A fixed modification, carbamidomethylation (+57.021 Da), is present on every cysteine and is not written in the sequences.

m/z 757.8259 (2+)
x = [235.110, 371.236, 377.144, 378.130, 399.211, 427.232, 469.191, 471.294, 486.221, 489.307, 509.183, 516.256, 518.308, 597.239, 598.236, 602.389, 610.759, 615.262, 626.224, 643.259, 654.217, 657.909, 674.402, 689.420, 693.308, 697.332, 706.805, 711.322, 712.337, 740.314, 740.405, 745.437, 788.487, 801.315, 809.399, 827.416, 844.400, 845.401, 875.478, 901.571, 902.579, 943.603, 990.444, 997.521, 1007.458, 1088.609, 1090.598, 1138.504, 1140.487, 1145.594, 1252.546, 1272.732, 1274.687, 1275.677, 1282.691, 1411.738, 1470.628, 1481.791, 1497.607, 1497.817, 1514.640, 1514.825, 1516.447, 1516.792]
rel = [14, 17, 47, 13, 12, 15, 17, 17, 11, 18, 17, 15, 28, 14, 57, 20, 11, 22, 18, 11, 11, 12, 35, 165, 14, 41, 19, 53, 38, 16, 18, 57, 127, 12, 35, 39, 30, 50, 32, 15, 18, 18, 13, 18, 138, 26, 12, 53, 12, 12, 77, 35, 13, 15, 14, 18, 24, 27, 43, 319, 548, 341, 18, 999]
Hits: {"DFNMYFYHYSK": "probable, 90%"}
Mods: none
Mass error: +2.4 ppm
Explained intensity: 25%
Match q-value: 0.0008
Source protein: E3 ubiquitin-protein ligase UBR1 (Ubr1, O70481)
Residues: 830-840
Protein's organism: Mus musculus
Fragment ions:
1514.640,parent
1007.458,y7
1252.546,y9
1138.504,y8
377.144,b3
697.332,y5
844.400,y6
516.256,y4-H2O
235.110,a2
990.444,y7-NH3
654.217,b5-NH3

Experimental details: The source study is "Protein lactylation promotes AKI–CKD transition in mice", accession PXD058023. Species sampled: Mus musculus. Sample details: material: kidney. The enzyme used for digestion was trypsin. The instrument was timsTOF Pro. These are deconvoluted peaks, so an ion of higher charge, the precursor included, can appear at its 1+ m/z.